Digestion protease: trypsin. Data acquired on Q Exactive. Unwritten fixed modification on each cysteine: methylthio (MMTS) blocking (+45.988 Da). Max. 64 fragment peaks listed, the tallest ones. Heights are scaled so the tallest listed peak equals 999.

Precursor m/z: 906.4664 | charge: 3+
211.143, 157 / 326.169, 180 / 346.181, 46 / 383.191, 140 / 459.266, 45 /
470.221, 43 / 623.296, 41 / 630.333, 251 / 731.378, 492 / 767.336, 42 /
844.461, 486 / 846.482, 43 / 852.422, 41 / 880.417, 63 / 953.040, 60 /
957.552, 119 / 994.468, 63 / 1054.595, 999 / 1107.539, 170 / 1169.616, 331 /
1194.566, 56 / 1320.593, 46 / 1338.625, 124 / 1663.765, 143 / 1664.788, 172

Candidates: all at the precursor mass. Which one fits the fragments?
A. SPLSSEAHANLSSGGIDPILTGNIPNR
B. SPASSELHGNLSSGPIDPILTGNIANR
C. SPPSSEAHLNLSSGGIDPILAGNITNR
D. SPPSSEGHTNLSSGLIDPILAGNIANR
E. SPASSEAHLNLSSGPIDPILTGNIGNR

SPASSEAHLNLSSGPIDPILTGNIGNR, choice E. b and y ions that find a matching peak: 5 for A, 0 for B, 0 for C, 0 for D and 15 for E.

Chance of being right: 0.99
Fragment annotation: y10 at 1054.60, y7 at 731.38, y8 at 844.46, y11 at 1169.62, y6 at 630.33, int(PID) at 326.17, b11 at 1107.54, int(PI) at 211.14, b17 at 1663.77, int(GPID) at 383.19, b14 at 1338.63, y9 at 957.55, b10 at 994.47, b9 at 880.42, b12 at 1194.57, b14-H2O at 1320.59, y3 at 346.18, y4 at 459.27, b8 at 767.34, a9 at 852.42